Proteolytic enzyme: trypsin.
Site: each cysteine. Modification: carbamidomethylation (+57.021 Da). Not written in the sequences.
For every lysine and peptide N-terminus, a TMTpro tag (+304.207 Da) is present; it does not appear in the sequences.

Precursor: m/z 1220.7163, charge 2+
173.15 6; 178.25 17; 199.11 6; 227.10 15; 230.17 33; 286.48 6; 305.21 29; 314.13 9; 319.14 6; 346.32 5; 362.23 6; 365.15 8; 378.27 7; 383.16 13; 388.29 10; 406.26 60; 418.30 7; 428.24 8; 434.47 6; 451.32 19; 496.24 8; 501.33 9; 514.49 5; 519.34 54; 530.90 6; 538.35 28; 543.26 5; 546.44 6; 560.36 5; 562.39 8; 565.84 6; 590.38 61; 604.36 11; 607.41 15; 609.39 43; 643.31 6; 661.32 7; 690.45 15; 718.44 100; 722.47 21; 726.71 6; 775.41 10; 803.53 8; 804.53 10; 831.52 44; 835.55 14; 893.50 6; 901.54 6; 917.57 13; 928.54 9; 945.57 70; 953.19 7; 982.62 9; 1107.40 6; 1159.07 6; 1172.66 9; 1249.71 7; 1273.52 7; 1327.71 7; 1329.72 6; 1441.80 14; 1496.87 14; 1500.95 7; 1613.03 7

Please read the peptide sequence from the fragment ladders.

The neutral mass calculated from the precursor m/z 1220.7163 and charge 2+ is 2439.418 Da.

y series read C-terminus first; origin at water plus a proton (19.018):
y1 451.32: +432.30 = K(+304.21)
y2 538.35: +87.03 = S
y3 609.39: +71.04 = A
y4 722.47: +113.08 = L/I
y5 835.55: +113.08 = L/I
y6 982.62: +147.07 = F
Beyond the last y ion, up to the whole peptide (MH+): 1457.81 = an unread stretch

Series: b; read from: N-terminus; start: a proton (1.007):
b1 406.26: +405.25 = T with the terminal +304.21
b2 519.34: +113.08 = L/I
b3 590.38: +71.04 = A
b4 718.44: +128.06 = Q
b5 831.52: +113.08 = L/I
b6 945.57: +114.05 = N

Between the cleavages of b 945.57 and y 982.62, by the precursor mass: 513.24 = an unread stretch

What the steps support is TLAQLN{513.24}FLLASK; they leave the rest open. Each L may be isoleucine.

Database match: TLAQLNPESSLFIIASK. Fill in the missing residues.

513.24 = PESSL (calculated 513.243)
Total: 2439.423 Da calculated, 2439.418 Da from the precursor.

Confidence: 99%
Assigned peaks: internal PE-CO = 199.11, internal PE = 227.10, intact tag = 305.21, internal PES = 314.13, a1 = 378.27, b1 = 406.26, y1 = 451.32, b2-H2O = 501.33, b2 = 519.34, y2 = 538.35, a3 = 562.39, b3 = 590.38, y3 = 609.39, internal PESSLF = 661.32, a4 = 690.45, b4 = 718.44, y4 = 722.47, a5 = 803.53, b5 = 831.52, y5 = 835.55, a6 = 917.57, b6-NH3 = 928.54, b6 = 945.57, y6 = 982.62, b10-H2O = 1327.71